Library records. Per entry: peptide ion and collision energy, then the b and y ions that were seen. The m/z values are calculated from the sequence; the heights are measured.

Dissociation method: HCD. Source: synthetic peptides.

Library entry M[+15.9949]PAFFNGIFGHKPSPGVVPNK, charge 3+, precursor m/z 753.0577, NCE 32
147.113	11	y1+
245.095	28	b2+
261.156	11	y2+
316.133	23	b3+
355.713	2	y7++
358.208	100	y3+
447.756	2	y9++
457.277	10	y4+
463.201	8	b4+
511.803	4	y10++
610.269	3	b5+
710.420	12	y7+
724.312	2	b6+
767.430	5	y15++
774.377	2	b14++
781.334	2	b7+
797.452	4	y8+
824.452	11	y16++
894.504	38	y9+
897.986	14	y17++
950.482	4	b18++
971.520	13	y18++
1007.039	8	y19++
1022.599	4	y10+
1055.565	4	y20++
1159.658	2	y11+

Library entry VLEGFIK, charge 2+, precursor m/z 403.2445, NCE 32
147.113	39	y1+
213.160	23	b2+
260.197	49	y2+
353.710	1	y6++
407.265	12	y3+
464.287	49	y4+
593.329	100	y5+
706.413	77	y6+

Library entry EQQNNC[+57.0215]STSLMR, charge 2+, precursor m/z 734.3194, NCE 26
175.119	48	y1+
258.108	37	b2+
306.159	69	y2+
386.167	8	b3+
419.243	29	y3+
506.276	62	y4+
541.740	6	y9++
605.769	53	y10++
607.323	48	y5+
614.253	6	b5+
669.798	9	y11++
694.355	82	y6+
774.284	3	b6+
854.386	82	y7+
968.429	77	y8+
1082.472	100	y9+
1210.530	69	y10+

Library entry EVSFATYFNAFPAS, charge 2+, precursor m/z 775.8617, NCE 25
177.087	2	y2+
229.118	3	b2+
274.140	100	y3+
421.208	9	y4+
534.256	3	b5+
635.304	2	b6+
753.357	3	y7+
798.367	4	b7+
916.420	2	y8+
945.435	3	b8+
1059.478	3	b9+
1130.515	14	b10+
1277.584	7	b11+

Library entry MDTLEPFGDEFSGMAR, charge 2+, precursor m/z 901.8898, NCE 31
175.119	5	y1+
246.156	2	y2+
247.075	15	b2+
348.122	25	b3+
377.197	1	y3+
434.218	4	y4+
461.206	4	b4+
521.250	4	y5+
590.249	3	b5+
607.269	11	y11++
668.318	6	y6+
797.361	13	y7+
912.388	4	y8+
969.409	14	y9+
1116.478	8	y10+
1213.531	100	y11+
1342.573	12	y12+
1455.657	1	y13+

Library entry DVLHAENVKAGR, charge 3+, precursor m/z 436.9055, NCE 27
175.119	4	y1+
215.103	23	b2+
216.140	5	y4++
232.140	3	y2+
265.674	2	y5++
303.178	27	y3+
322.696	6	y6++
328.187	18	b3+
387.217	5	y7++
390.188	1	b7++
422.735	39	y8++
465.246	6	b4+
491.265	100	y9++
536.283	2	b5+
539.288	4	b10++
547.807	58	y10++
597.341	2	y11++
644.384	4	y6+
665.325	4	b6+
773.426	7	y7+
779.368	10	b7+
844.464	13	y8+
878.437	4	b8+

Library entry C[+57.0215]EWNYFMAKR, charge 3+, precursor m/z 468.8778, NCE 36
175.119	73	y1+
187.629	3	y3++
253.149	4	y4++
290.081	33	b2+
303.214	14	y2+
326.684	6	y5++
374.251	48	y3+
408.215	4	y6++
476.160	15	b3+
505.292	100	y4+
590.203	14	b4+
652.360	59	y5+
815.423	27	y6+
929.466	24	y7+

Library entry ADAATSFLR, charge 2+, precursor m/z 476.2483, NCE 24
175.119	5	y1+
187.071	35	b2+
258.108	44	b3+
288.203	3	y2+
312.179	3	y5++
329.146	12	b4+
383.216	1	y7++
430.193	4	b5+
435.271	9	y3+
440.730	1	y8++
522.303	39	y4+
623.351	100	y5+
694.388	51	y6+
765.425	47	y7+
880.452	6	y8+

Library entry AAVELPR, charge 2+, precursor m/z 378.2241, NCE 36
143.081	35	b2+
175.119	42	y1+
242.150	3	b3+
272.172	47	y2+
307.187	1	y5++
385.256	70	y3+
514.298	100	y4+
613.367	45	y5+
684.404	10	y6+

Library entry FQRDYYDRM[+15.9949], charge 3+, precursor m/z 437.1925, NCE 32
166.053	14	y1+
216.621	5	b3++
219.094	1	y3++
274.135	24	b4++
276.134	7	b2+
300.626	4	y4++
322.154	34	y2+
355.666	2	b5++
432.235	6	b3+
437.181	90	y3+
494.712	1	b7++
517.722	39	y7++
547.262	64	b4+
581.751	100	y8++
600.245	51	y4+
710.326	28	b5+
763.308	7	y5+
873.389	1	b6+
878.335	4	y6+
988.416	1	b7+

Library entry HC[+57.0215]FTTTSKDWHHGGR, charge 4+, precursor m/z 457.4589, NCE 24
175.119	2	y1+
213.614	100	y4++
273.610	4	b4++
282.143	9	y5++
289.162	51	y3+
298.097	27	b2+
360.509	22	y9+++
375.183	89	y6++
394.192	18	y10+++
426.221	55	y4+
427.874	7	y11+++
432.697	23	y7++
445.165	14	b3+
461.557	3	y12+++
467.872	10	b11+++
496.744	28	y8++
510.580	13	y13+++
513.558	9	b12+++
539.735	71	b9++
540.260	97	y9++
546.213	18	b4+
563.280	10	y5+
563.923	50	y14+++
590.784	64	y10++
641.308	33	y11++
647.261	7	b5+
691.832	13	y12++
701.304	56	b11++
748.308	3	b6+
749.359	10	y6+
864.386	3	y7+